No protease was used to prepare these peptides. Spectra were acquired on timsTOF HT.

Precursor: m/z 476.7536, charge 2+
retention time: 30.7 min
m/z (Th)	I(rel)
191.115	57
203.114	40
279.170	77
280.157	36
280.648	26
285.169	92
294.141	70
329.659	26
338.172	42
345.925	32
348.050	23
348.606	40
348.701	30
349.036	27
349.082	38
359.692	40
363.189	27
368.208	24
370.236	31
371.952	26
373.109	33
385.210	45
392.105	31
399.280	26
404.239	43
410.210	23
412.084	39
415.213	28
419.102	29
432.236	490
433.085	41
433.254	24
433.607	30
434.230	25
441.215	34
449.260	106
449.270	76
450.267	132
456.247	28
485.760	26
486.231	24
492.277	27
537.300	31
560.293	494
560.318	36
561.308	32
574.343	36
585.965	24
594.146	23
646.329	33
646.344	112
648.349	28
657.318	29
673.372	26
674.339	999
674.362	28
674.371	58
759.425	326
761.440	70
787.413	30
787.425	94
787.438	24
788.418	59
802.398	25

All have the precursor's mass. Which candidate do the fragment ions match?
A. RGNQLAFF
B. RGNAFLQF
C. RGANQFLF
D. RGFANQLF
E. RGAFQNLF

Answer: E
Matched fragment ions of the b and y series: 1 for A, 2 for B, 4 for C, 4 for D and 7 for E.

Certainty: 95%
Fragment assignments: 279.170 y2+, 285.169 b3+, 432.236 b4+, 560.293 b5+, 280.648 b5++, 674.339 b6+, 787.425 b7+, 415.213 b4-NH3+, 657.318 b6-NH3+, 385.210 b7-H2O++, 404.239 a4+, 646.344 a6+, 759.425 a7+